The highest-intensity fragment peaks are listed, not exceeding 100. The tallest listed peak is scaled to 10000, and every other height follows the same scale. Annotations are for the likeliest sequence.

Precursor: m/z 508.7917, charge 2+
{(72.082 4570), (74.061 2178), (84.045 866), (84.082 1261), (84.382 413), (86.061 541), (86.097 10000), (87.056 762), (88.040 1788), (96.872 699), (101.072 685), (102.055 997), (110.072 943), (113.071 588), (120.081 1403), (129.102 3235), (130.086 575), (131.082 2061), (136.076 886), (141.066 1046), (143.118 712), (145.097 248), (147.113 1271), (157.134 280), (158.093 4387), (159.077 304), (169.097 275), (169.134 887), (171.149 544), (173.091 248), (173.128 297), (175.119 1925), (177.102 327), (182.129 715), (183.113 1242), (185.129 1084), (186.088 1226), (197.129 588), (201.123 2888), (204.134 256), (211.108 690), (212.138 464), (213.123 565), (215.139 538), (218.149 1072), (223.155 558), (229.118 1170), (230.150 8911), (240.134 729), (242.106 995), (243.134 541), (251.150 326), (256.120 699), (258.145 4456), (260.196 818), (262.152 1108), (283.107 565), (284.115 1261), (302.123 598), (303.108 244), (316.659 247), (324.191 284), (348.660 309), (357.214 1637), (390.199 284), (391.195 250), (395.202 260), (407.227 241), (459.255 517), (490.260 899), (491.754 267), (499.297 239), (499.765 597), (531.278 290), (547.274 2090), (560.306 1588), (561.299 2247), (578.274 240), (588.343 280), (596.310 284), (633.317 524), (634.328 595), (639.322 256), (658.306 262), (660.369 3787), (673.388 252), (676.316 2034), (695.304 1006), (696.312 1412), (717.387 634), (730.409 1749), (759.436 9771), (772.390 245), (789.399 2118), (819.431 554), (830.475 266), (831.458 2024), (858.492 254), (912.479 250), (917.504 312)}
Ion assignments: 175.119 (y(1)); 262.152 (y(2)); 391.195 (y(3)); 490.260 (y(4)); 561.299 (y(5)); 660.369 (y(6)); 759.436 (y(7)); 159.077 (b(1)); 258.145 (b(2)); 357.214 (b(3)); 158.093 (y(1)-NH3); 240.134 (b(2)-H2O); 131.082 (a(1)); 230.150 (a(2)); 72.082 (imm(V)); 74.061 (imm(T)); 84.045 (imm(E-H2O)); 102.055 (imm(E))
Matches:
1. (cam)-TVVVAVESR (0.80)
Observed mass: 1015.569 Da

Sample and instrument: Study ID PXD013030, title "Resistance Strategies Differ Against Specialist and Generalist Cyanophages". The sample: organism: Synechococcus; treatment: cyanophage infection. Protein cleavage by trypsin. Precursors were fragmented using HCD; instrument: Q Exactive.